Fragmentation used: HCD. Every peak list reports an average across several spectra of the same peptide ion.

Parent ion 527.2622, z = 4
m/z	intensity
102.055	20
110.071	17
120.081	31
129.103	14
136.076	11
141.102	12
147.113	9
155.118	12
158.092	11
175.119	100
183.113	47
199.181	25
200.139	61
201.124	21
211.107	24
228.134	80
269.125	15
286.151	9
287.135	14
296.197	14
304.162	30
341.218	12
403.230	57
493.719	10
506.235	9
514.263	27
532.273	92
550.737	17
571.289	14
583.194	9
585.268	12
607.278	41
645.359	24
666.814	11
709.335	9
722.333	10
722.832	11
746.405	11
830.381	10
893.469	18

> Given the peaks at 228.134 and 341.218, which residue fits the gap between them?
The residue matching the gap of 113.084 is leucine or isoleucine (L/I), residue mass 113.084.

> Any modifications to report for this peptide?
Yes, this peptide carries a potassium ion in place of a proton on D5.

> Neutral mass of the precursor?
It comes to 2105.020 Da, via (m/z − 1.00728) × 4.

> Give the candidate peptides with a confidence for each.
INIIDTPGHVDFTIEVER with a potassium ion in place of a proton (+37.956 Da) (unlocalised)
Est. probability: 99%
Competing matches: none

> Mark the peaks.
y1+ 175.119 | y2+ 304.162 | y3+ 403.230 | y4+ 532.273 | y5+ 645.359 | y6+ 746.405 | y7+ 893.469 | b2+ 228.134 | b3+ 341.218 | y1-NH3+ 158.092 | y2-H2O+ 286.151 | y2-NH3+ 287.135 | y4-H2O+ 514.263 | b2-NH3+ 211.107 | b13-H2O++ 722.333 | b13-NH3++ 722.832 | a2+ 200.139 | int PGHVD 506.235 | immonium E 102.055 | immonium H 110.071 | immonium F 120.081

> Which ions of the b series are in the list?
b2 and b3.

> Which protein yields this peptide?
Elongation factor G (fusA, P0A6M8), residues 84 to 101.